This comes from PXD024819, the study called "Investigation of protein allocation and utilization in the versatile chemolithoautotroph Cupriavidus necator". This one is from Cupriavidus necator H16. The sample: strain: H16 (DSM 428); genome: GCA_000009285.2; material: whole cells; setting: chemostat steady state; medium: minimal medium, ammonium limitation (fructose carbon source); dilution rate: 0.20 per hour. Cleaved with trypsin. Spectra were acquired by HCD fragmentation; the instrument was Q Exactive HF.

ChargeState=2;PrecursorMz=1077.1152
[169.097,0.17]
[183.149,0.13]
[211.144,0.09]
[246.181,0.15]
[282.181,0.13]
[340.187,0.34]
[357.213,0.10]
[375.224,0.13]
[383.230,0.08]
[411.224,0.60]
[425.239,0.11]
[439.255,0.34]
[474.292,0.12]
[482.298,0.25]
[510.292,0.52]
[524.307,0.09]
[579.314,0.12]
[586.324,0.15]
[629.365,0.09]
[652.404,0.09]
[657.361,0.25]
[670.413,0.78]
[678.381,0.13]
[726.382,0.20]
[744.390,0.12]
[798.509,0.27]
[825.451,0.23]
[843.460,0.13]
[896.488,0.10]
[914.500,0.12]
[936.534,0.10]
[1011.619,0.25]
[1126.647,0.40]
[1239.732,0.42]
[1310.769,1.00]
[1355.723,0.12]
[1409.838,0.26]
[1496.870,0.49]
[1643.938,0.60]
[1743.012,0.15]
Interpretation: APIEVFSVAIN[+0.9840]NVKPVVEVK
Probability: 98%
Mods: deamidation on N11; Theoretical neutral mass: 2152.2144 Da; Precursor mass error: +0.7 ppm; Intensity explained: 98%; Cleavages seen: 15 of 19; Taxon: Cupriavidus necator; Observed mass: 2152.216 Da
Peak annotations:
169.097 b2
183.149 internal-PI-CO
211.144 internal-PI
246.181 y2
282.181 b3
340.187 internal-PIE
357.213 y3-H2O
375.224 y3
383.230 a4
411.224 b4
425.239 internal-PVVE
439.255 internal-PIEV
474.292 y4
482.298 a5
510.292 b5
524.307 internal-PVVEV
586.324 internal-PIEVF
629.365 a6
652.404 y6-H2O
657.361 b6
670.413 y6
726.382 b7-H2O
744.390 b7
798.509 y7
825.451 b8-H2O
843.460 b8
896.488 b9-H2O
914.500 b9
936.534 y17²⁺
1011.619 y9
1126.647 y10
1239.732 y11
1310.769 y12
1355.723 b13
1409.838 y13
1496.870 y14
1643.938 y15
1743.012 y16